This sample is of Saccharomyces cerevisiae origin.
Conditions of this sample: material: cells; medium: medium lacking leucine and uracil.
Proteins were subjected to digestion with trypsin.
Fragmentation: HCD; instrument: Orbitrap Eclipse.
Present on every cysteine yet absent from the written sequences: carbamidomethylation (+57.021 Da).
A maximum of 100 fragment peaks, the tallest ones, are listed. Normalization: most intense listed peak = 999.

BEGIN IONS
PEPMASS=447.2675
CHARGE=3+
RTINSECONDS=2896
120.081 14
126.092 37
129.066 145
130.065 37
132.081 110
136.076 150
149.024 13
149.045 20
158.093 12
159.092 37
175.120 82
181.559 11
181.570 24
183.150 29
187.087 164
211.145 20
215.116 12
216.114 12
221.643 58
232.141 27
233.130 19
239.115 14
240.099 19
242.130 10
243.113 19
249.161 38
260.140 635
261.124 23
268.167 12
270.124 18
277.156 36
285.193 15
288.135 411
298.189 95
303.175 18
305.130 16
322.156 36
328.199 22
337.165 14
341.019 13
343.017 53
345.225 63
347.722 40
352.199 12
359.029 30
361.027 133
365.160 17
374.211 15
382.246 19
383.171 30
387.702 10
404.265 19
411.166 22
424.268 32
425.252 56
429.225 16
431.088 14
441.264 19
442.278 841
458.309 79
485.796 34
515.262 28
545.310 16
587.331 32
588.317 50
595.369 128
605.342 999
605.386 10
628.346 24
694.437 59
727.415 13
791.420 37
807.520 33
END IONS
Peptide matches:
- QQIYLVHLK[+42.0106]R [firm]
PTMs: acetylation on K9
Chemical formula: C62H102N18O15
Calculated monoisotopic mass: 1338.7772 Da
Error: +2.6 ppm
Matched intensity: 18%
Bonds covered: 7 of 9
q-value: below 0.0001
Source protein: Mitochondrial inner membrane m-AAA protease component YTA10 (AFG3, P39925)
Taxon: Saccharomyces cerevisiae
Neutral mass: 1338.781 Da
Residues the ladder does not order: Q1-I3
Labelled peaks: {"imm K(ac)-NH3": 126.092, "imm Y": 136.076, "y1-NH3": 158.093, "y1": 175.120, "b2-H2O": 239.115, "b2-NH3": 240.099, "y4(2+)": 298.189, "y2-NH3": 328.199, "y2": 345.225, "y5(2+)": 347.722, "b3-H2O": 352.199, "y6(2+)": 404.265, "prec-H2O(3+)": 441.264, "y3": 458.309, "y7(2+)": 485.796, "b4-H2O": 515.262, "y4": 595.369, "b5-H2O": 628.346, "y5": 694.437, "b6-H2O": 727.415, "y6": 807.520}